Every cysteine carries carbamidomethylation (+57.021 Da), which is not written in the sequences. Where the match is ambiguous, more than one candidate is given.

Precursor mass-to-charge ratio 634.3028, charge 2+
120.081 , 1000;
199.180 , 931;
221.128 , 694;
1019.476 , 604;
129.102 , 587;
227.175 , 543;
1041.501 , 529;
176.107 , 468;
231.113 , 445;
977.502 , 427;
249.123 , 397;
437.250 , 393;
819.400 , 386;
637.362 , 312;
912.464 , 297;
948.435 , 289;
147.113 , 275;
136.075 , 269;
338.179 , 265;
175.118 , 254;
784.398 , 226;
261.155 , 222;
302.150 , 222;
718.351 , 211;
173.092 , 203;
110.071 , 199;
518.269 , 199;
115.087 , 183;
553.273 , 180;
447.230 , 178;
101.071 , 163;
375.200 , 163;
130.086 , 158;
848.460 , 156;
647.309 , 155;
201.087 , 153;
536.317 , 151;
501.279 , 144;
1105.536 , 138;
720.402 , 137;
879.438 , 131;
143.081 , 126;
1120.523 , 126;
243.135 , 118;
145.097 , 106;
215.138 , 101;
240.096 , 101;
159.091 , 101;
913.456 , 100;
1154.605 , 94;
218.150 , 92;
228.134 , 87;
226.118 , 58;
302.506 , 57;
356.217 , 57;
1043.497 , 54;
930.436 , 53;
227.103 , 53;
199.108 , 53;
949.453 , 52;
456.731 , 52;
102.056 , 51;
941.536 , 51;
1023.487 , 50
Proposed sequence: FTAETAEAWNK, 99%
PTMs: none; Formula: C57H82N14O19; Theoretical neutral mass: 1266.5881 Da; Precursor error: +2.3 ppm; Backbone bonds with an ion: 10 of 10; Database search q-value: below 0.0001
Interpreted peaks:
  120.081 imm F
  221.128 a2
  1019.476 y9
  129.102 y1-H2O
  231.113 b2-H2O
  249.123 b2
  819.400 y7
  948.435 y8
  147.113 y1
  261.155 y2
  302.150 b3-H2O
  718.351 y6
  518.269 y4
  447.230 y3
  130.086 y1-NH3
  647.309 y5
  1120.523 y10
  159.091 imm W
  930.436 y8-H2O
  102.056 imm E
Probably co-isolated: ILEQM(+15.99)TVVYR, 2+, precursor 634.34. Ions: y1 175.118, b2 227.175, y2 338.179, b3 356.217, y3 437.250, y4 536.317, y5 637.362, y6 784.398, y7 912.464, y8 1041.501

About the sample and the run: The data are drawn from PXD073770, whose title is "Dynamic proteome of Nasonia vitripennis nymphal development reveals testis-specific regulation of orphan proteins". In terms of species, the sample is from Nasonia vitripennis. The protease here was trypsin. Acquisition was done on Q Exactive HF.